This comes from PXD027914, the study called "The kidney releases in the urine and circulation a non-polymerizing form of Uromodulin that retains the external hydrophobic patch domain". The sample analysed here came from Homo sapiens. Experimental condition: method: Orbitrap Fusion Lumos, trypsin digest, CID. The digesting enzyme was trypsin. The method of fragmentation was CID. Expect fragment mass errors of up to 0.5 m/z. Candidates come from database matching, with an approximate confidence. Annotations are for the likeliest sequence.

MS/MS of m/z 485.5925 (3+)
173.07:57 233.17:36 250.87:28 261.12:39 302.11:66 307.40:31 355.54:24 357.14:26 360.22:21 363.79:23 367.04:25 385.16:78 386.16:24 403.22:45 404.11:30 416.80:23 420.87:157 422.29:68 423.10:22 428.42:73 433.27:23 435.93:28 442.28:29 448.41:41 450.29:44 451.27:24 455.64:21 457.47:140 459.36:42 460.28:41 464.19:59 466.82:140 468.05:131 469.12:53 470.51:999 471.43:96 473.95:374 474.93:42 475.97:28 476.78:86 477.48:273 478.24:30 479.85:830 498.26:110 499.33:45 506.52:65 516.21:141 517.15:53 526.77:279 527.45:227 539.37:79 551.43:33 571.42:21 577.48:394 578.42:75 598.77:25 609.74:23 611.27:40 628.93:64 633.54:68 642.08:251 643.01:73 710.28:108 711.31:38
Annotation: b2 = 173.07; b3 = 302.11; b4 = 403.22; y7^2 = 420.87; y12^3 = 466.82; y8^2 = 470.51; parent-H2O^3 = 479.85; b5-H2O = 498.26; b5-H2O isotope = 499.33; b5 = 516.21; b5 isotope = 517.15; y9^2 = 526.77; y10^2 = 577.48; y11^2 = 642.08
Best hit: GN(deam)ETIVNLIHSTR, 98%
Mods: deamidation on N2; Elemental formula: C61H103N19O22; Mass error: +2.2 ppm; Intensity explained: 53%; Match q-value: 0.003; Organism: Homo sapiens; Order not shown by the fragments: N7-R13